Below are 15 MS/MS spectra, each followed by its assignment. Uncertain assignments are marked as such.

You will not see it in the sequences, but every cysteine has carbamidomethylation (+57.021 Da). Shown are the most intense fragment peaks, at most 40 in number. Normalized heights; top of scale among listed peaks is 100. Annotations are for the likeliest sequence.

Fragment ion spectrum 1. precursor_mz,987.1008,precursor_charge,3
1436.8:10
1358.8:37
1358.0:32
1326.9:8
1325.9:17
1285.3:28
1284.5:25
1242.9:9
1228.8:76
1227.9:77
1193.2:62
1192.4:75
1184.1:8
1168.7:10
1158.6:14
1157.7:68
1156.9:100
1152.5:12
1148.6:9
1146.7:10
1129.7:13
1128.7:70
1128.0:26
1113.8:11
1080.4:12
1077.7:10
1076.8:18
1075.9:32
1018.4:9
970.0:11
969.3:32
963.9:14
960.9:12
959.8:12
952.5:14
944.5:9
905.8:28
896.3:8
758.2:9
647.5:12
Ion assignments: y8+ = 952.5, y10+ = 1168.7, y20++ = 1128.0, y21++ = 1156.9, y22++ = 1192.4, y24++ = 1284.5, y25++ = 1358.0, y25+++ = 905.8, b6+ = 647.5, b17++ = 896.3, b21-H2O++ = 1080.4, y23++ or b23++ = 1227.9
Candidate sequences:
1. IMFIAAGPAACHCFAGDSEGNLYSWGR with an M+1 precursor - speculative
2. IMFIAAGPAACHCFAGDSEGN[+0.9840]LYSWGR - speculative
Either deamidation, or the instrument picked a heavier isotope.
Precursor neutral mass: 2958.281 Da (M+1 peak)

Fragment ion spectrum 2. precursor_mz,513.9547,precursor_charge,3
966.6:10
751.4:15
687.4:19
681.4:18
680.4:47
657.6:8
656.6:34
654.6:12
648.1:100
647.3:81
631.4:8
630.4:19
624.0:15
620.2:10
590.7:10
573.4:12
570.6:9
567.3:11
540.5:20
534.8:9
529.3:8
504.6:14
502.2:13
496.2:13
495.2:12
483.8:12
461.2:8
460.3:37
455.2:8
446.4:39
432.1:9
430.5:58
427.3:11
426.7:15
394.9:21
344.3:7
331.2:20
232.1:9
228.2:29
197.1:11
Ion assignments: y2+ = 232.1, y3+ = 331.2, y4+ = 460.3, y5+ = 573.4, y6+ = 630.4, y7+ = 687.4, y7++ = 344.3, y8++ = 394.9, y9++ = 430.5, y13++ = 656.6, b2+ = 228.2, b5+ = 567.3, b6+ = 680.4, b7+ = 751.4, b8++ = 426.7, b9++ = 455.2, b10+ = 966.6, b10++ = 483.8, b11++ = 540.5, b13++ = 654.6, y13-H2O++ = 647.3, b9-H2O++ = 446.4, y4+ iso1 = 461.2, y6+ iso1 = 631.4, b6+ iso1 = 681.4
Candidate sequences:
1. INPELLATGGLEVGR with an M+1 precursor - firm
Molecular formula: C67H115N19O22 | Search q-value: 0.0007 | Precursor neutral mass: 1538.842 Da (M+1 peak)

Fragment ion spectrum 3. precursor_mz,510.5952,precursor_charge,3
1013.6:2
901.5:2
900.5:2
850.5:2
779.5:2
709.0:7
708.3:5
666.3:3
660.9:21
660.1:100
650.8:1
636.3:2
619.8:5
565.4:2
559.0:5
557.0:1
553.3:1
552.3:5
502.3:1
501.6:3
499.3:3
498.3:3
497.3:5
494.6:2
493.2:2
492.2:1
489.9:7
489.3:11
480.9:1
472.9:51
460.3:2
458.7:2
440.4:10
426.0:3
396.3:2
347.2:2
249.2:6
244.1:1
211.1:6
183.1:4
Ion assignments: y8++ = 489.3, y11++ = 660.1, y11+++ = 440.4, y12++ = 708.3, y12+++ = 472.9, b2+ = 211.1, b5+ = 552.3, a2+ = 183.1, b5+ iso1 = 553.3
Candidate sequences:
1. LPPEDWPEHALPK with an M+1 precursor - firm
Molecular formula: C72H105N17O20 | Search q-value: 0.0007 | Precursor neutral mass: 1528.764 Da (M+1 peak)

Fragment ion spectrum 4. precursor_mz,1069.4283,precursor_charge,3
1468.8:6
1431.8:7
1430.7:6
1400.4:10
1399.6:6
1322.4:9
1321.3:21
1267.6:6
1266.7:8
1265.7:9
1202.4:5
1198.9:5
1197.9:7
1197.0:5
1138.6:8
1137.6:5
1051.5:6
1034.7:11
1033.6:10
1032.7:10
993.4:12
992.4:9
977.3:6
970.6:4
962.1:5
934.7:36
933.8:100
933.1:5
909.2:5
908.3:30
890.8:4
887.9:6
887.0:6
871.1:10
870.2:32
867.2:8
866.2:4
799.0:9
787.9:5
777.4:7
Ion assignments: y5+ = 777.4, y7+ = 977.3, y8+ = 1137.6, y9+ = 1265.7, b10+ = 1138.6, b17++ = 970.6, b18++ = 1034.7, y9+ iso1 = 1266.7
Candidate sequences:
1. KYADDDDDEADGTDQWVQCSLCQQWR with an M+2 precursor - tentative
Precursor neutral mass: 3205.263 Da (M+2 peak)

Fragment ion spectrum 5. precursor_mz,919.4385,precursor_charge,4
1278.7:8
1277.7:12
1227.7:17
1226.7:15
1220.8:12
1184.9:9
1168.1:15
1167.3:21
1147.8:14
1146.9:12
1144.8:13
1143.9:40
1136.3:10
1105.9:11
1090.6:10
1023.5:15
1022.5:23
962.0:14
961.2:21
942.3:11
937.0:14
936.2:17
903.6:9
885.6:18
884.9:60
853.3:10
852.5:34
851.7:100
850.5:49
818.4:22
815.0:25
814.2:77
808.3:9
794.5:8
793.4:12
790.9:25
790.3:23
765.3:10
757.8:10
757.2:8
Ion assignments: y6+ = 793.4, y7+ = 850.5, y9+ = 1022.5, b23++ = 1184.9, b24+++ = 814.2, b25+++ = 851.7, b26+++ = 884.9, b10+ or b18-H2O++ = 903.6, y9+ iso1 = 1023.5
Candidate sequences:
1. MHGGGPPVVAGTPLHHDYTTENVALVTAGCCNLAR with an M+2 precursor - good
Molecular formula: C156H246N48O49S3 | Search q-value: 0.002 | Precursor neutral mass: 3673.725 Da (M+2 peak)

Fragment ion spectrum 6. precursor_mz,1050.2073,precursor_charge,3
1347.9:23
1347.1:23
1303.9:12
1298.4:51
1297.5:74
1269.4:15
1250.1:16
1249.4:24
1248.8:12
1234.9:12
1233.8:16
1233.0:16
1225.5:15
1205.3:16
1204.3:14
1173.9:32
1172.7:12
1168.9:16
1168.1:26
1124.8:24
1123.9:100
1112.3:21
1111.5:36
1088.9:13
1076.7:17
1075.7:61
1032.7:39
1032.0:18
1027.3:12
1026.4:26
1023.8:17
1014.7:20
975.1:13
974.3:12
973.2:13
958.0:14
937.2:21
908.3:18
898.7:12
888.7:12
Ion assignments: y17++ = 958.0, y20++ = 1111.5, y21++ = 1168.1, y23++ = 1269.4, y24++ = 1297.5, y25++ = 1347.1, y10+ or y22++ = 1225.5
Candidate sequences:
1. LNDLVGSDIGLHVGAN[+0.9840]FVTSFPDRVYVSR - fair
2. LNDLVGSDIGLHVGANFVTSFPDRVYVSR with an M+1 precursor - speculative
Either deamidation, or the instrument picked a heavier isotope.
Precursor neutral mass: 3147.600 Da

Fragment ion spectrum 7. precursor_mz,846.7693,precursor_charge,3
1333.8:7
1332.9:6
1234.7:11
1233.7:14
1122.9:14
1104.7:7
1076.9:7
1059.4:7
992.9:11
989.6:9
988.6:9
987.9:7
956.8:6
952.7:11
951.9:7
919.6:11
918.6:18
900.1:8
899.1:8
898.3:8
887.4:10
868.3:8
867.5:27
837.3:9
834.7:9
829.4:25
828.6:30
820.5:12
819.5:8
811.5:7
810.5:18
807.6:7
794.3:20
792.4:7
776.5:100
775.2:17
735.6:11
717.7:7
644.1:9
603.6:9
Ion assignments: y8+ = 918.6, y9+ = 989.6, y10+ = 1104.7, y11+ = 1233.7, y12+ = 1332.9, y13++ = 735.6, y20++ = 1076.9, b12++ = 603.6, b14++ = 717.7, b15++ = 775.2, b16++ = 810.5, b22++ = 1122.9, b13-H2O++ or b19+++ = 644.1, y8+ iso1 = 919.6, y11+ iso1 = 1234.7
Candidate sequences:
1. EAANGPMKGVLHVEDAPLVSIDFK with an M+1 precursor - fair
2. EAAN[+0.9840]GPMKGVLHVEDAPLVSIDFK - speculative
Either deamidation, or the instrument picked a heavier isotope.
Precursor neutral mass: 2537.286 Da (M+1 peak)

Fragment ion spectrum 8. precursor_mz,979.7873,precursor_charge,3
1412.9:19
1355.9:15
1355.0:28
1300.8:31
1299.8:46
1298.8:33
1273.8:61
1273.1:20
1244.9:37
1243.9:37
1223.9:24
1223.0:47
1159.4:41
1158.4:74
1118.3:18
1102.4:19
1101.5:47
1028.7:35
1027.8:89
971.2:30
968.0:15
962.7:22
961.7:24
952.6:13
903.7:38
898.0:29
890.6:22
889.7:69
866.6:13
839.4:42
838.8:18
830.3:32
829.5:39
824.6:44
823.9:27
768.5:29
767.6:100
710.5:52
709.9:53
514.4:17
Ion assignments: y12++ = 710.5, y13++ = 767.6, y14++ = 824.6, y16++ = 971.2, y17++ = 1027.8, y18++ = 1101.5, y19++ = 1158.4, y20++ = 1223.0, y21++ = 1273.8, y22++ = 1355.0, y23++ = 1412.9, y15++ or b15-H2O++ = 889.7
Candidate sequences:
1. LDYTENFLYMLDGGYNPQYRPN[+0.9840]PR - tentative
2. LDYTENFLYMLDGGYNPQ[+0.9840]YRPNPR - speculative
3. LDYTENFLYMLDGGYN[+0.9840]PQYRPNPR - speculative
Localization is not certain.
Precursor neutral mass: 2936.340 Da

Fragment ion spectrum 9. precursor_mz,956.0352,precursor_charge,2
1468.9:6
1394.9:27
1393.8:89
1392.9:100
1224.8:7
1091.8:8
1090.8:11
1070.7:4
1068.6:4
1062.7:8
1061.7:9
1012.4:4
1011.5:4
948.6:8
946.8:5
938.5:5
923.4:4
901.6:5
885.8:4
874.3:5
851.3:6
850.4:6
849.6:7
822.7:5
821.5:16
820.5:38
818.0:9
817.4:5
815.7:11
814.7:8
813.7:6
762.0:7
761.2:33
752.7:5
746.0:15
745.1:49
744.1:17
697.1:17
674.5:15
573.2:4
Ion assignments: y8+ = 820.5, y9+ = 948.6, y10+ = 1061.7, y11+ = 1224.8, y13+ = 1392.9, y13++ = 697.1, y14++ = 761.2, y16++ = 874.3, b7+ = 849.6, b9+ = 1090.8, prec-H2O++ = 946.8, y8+ iso1 = 821.5, b9+ iso1 = 1091.8, y13+ iso1 = 1393.8
Candidate sequences:
1. YLIKPAYLKPASTTSTR with an M+1 precursor - firm
Molecular formula: C88H144N22O25 | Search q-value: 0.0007 | Precursor neutral mass: 1910.056 Da (M+1 peak)

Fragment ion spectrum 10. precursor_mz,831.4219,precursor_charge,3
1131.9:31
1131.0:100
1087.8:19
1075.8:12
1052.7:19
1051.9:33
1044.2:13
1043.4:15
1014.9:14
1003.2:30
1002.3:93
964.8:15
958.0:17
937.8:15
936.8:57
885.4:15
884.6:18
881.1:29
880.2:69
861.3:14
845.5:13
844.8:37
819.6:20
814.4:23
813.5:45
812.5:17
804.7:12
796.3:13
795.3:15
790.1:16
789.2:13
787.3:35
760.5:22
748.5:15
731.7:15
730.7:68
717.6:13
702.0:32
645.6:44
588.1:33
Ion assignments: y11++ = 588.1, y12++ = 645.6, y13++ = 702.0, y14++ = 730.7, y15++ = 787.3, y16++ = 844.8, y17++ = 880.2, y18++ = 936.8, y19++ = 1002.3, y20++ = 1051.9, b15++ = 790.1, b22++ or y22++ = 1131.0
Candidate sequences:
1. TMSAVMLADLGLDPYRVDAAVAGR - good
Molecular formula: C107H178N30O34S2 | Precursor mass error: -5.0 ppm | Precursor neutral mass: 2491.244 Da

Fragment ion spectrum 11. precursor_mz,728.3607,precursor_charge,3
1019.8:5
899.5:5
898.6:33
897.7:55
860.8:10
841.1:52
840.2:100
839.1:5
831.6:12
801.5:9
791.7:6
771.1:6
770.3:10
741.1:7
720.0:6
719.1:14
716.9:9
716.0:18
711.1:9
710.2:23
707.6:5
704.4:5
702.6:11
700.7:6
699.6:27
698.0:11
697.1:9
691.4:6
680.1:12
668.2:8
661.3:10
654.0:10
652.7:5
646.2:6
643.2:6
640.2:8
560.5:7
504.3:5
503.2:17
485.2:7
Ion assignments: y7+ = 661.3, y13++ = 654.0, y15++ = 741.1, y16++ = 791.7, y18++ = 897.7, b14++ = 704.4, b8-H2O+ = 770.3, y5+ or b5+ = 503.2, y17++ or b17++ = 840.2
Candidate sequences:
1. GSGWDPTSSPHLNALASAVASR with an M+2 precursor - tentative
2. GSGWDPTSSPHLNALTGAVASR with an M+2 precursor - speculative
More than one peptide fits the precursor and some of the fragments.
Precursor neutral mass: 2182.060 Da (M+2 peak)

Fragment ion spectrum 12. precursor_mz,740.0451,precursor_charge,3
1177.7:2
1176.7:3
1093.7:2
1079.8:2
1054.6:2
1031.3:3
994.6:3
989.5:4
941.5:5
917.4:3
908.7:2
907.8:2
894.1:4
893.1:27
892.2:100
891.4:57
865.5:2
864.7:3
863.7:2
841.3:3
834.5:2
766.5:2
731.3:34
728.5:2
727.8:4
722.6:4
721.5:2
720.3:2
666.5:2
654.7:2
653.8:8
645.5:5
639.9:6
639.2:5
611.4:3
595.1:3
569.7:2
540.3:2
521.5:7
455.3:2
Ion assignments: y10++ = 521.5, b11+ = 1176.7, b11+ iso1 = 1177.7
Candidate sequences:
1. RVEGSAAYLNDAATELAPGRR with an M+1 precursor - tentative
Precursor neutral mass: 2217.113 Da (M+1 peak)

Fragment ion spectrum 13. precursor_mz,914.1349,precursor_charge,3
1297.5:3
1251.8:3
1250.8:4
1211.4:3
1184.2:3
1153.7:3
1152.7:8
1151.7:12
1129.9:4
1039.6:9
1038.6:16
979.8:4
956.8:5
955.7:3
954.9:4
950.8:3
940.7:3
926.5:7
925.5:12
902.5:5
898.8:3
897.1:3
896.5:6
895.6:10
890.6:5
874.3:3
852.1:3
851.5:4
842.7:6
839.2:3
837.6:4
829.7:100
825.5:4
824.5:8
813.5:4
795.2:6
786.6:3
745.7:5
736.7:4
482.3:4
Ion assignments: y4+ = 482.3, y7+ = 824.5, y8+ = 925.5, y9+ = 1038.6, y10+ = 1151.7, y11+ = 1250.8, b13++ = 745.7, b14++ = 795.2, b15++ = 851.5, b20++ = 1129.9, b21++ = 1211.4, y7+ iso1 = 825.5, y8+ iso1 = 926.5, y9+ iso1 = 1039.6, y10+ iso1 = 1152.7, y11+ iso1 = 1251.8
Candidate sequences:
1. QKVGDVLLTYENEVILTNEVYGDK with an M+1 precursor - good
Molecular formula: C122H195N29O42 | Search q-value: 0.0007 | Precursor neutral mass: 2739.383 Da (M+1 peak)

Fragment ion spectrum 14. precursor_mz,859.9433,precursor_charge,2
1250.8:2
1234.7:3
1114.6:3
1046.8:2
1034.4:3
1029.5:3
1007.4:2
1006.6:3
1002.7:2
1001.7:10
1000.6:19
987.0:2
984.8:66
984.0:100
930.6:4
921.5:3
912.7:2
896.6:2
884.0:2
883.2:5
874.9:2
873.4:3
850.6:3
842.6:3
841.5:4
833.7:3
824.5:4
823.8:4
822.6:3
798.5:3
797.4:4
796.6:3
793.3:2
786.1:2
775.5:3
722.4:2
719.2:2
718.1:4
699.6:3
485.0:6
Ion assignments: y7+ = 797.4, y8+ = 896.6, b8+ = 822.6, b9+ = 921.5, b10-H2O+ = 1000.6, b10-H2O+ iso1 = 1001.7
Candidate sequences:
1. AQMHGALLVPYSGAFR with an M+1 precursor - speculative
Precursor neutral mass: 1717.872 Da (M+1 peak)

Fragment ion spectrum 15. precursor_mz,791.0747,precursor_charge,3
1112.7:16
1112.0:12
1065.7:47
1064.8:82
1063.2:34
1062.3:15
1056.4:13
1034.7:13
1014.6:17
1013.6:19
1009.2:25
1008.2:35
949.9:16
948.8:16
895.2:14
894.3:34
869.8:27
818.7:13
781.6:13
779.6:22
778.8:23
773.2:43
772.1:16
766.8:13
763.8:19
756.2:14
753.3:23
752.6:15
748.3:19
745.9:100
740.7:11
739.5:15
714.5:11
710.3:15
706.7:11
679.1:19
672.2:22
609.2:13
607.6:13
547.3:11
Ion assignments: y9+ = 1013.6, y16++ = 894.3, y18++ = 1008.2, y19++ = 1064.8, y19+++ = 710.3, b10+ = 1056.4, b12++ = 679.1, b13++ = 752.6, b20++ = 1112.0
Candidate sequences:
1. LKLNNPSSTTHYFTALEFASK with an M+2 precursor - fair
Precursor neutral mass: 2370.202 Da (M+2 peak)

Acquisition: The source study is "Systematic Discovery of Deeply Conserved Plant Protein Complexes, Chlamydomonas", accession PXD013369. Source organism: Chlamydomonas reinhardtii. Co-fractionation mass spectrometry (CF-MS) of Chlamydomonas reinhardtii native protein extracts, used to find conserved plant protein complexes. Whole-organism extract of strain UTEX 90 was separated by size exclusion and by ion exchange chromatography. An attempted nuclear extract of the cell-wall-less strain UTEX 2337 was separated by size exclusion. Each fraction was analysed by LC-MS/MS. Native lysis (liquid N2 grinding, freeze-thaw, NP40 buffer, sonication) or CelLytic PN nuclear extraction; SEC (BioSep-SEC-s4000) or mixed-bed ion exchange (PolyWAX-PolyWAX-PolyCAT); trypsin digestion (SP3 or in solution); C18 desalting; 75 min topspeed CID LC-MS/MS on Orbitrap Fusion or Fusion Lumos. Sample details: run type: fraction series; strain: UTEX 2337 (cell wall-less); material: whole cells; extract: nuclear extract (CelLytic PN kit); method: size exclusion fractionation (BioSep-SEC-s4000), Orbitrap Fusion; fraction: 34. Enzymatic digestion was performed using trypsin. Fragment masses are of low resolution, good to about 0.5 m/z.